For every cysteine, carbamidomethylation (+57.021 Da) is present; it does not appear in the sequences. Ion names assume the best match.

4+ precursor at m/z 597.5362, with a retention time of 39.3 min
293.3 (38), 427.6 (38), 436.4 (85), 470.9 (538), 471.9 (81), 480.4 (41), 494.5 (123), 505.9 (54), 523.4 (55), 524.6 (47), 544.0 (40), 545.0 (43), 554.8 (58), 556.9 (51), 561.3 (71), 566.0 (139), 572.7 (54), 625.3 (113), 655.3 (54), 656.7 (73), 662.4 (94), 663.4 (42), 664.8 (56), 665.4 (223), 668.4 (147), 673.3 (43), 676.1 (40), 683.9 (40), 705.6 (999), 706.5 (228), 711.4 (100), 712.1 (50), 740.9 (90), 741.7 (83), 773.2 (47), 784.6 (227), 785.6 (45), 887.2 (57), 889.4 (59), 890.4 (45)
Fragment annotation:
- 293.3: y5 2+
- 505.9: y9 2+
- 705.6: y13 2+
- 470.9: y13 3+
- 740.9: y14 2+ +A
- 494.5: y14 3+
- 784.6: y15 2+ +S
- 668.4: y19 3+
- 711.4: y20 3+ +E
- 673.3: b7
- 655.3: b7-H2O
- 889.4: b9-H2O
- 625.3: b13 2+ or y18 3+
Proposed sequence: AGQEETGFSAPSSQPAKESHSVR (prob. 99%)
Calculated mass: 2386.1149 Da; Explained intensity: 57%; Protein: Solute carrier family 29 member 1 (SLC29A1, F6PZI3); Position in protein: 340-362; Organism: Bos taurus

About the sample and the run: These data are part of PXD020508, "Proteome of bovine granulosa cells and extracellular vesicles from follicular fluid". The sample originates from Bos taurus. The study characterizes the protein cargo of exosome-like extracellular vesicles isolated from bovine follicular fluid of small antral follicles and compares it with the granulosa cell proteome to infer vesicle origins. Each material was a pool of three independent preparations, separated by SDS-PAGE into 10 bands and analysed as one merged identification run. Digestion was done with trypsin. Mass spectrometer: LTQ Orbitrap Velos. Expect fragment mass errors of up to 0.5 m/z.